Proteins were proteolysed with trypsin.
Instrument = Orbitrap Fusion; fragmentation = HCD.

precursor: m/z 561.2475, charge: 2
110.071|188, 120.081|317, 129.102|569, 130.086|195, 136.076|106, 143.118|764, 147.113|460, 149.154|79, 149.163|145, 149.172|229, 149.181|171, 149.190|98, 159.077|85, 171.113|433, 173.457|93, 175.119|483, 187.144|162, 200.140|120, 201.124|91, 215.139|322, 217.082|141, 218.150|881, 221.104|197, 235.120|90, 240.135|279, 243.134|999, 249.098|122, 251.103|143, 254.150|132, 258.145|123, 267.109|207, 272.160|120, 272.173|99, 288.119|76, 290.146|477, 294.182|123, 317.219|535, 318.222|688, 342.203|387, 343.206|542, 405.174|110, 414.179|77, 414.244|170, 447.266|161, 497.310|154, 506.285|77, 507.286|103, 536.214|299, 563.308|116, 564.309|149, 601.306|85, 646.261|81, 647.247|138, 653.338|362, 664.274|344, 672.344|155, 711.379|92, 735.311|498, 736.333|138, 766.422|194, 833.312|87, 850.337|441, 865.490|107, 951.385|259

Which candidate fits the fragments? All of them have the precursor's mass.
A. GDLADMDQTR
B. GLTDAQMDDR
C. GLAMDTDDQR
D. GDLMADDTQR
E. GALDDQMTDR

B: GLTDAQMDDR. Matched b and y ions stand at 1 for A, 10 for B, 3 for C, 1 for D and 2 for E.

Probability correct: 0.99
Identified fragments:
  143.118 a2
  735.311 y6
  175.119 y1
  290.146 y2
  850.337 y7
  171.113 b2
  664.274 y5
  536.214 y4
  951.385 y8
  647.247 y5-NH3
  254.150 b3-H2O
  272.160 b3
  405.174 y3
  833.312 y7-NH3
  646.261 y5-H2O
  288.119 internal TDA